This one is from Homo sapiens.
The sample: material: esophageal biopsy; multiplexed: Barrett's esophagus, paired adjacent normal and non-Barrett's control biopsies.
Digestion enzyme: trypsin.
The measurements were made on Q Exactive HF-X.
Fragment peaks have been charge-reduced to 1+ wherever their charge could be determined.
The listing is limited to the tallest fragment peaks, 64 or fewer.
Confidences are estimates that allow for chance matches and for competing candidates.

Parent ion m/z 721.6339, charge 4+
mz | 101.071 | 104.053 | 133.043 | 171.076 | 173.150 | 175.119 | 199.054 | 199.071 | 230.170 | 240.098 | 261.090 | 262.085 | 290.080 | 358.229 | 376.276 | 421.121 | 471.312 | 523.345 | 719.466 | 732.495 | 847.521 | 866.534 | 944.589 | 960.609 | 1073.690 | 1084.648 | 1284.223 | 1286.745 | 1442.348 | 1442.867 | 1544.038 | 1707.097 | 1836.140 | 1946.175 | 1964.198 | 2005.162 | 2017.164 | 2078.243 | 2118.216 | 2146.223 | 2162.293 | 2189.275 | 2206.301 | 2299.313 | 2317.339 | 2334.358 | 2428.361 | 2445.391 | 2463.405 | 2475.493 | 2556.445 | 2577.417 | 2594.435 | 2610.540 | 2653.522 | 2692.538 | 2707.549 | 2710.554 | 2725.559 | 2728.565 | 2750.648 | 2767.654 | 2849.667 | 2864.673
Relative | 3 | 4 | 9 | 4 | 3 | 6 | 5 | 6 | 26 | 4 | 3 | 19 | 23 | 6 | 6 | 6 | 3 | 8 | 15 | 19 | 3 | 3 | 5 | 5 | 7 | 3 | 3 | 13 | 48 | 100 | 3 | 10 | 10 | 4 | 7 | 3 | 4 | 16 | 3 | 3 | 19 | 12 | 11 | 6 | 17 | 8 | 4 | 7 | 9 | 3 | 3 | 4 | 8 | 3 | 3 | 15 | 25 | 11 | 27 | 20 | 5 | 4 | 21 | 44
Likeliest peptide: C[+57.0215]EMEQQNQEYK[+229.1629]ILLDVK[+229.1629]TR - 0.99
Molecular formula: C118[13C]8H209N31[15N]2O39S2
Precursor error: +1.0 ppm
Intensity explained: 36%
Backbone bonds with an ion: 14 of 18
Observed mass: 2882.506 Da
Ions assigned: 101.071 = Imm-Q, 104.053 = Imm-M, 133.043 = a1, 175.119 = y1, 230.170 = cleaved tag, 262.085 = a2, 290.080 = b2, 421.121 = b3, 732.495 = y4, 847.521 = y5, 960.609 = y6, 1073.690 = y7, 1544.038 = y9, 1707.097 = y10, 1836.140 = y11, 1946.175 = y12-H2O, 1964.198 = y12, 2078.243 = y13, 2189.275 = y14-NH3, 2206.301 = y14, 2317.339 = y15-NH3, 2334.358 = y15, 2445.391 = y16-H2O, 2463.405 = y16, 2577.417 = y17-NH3, 2594.435 = y17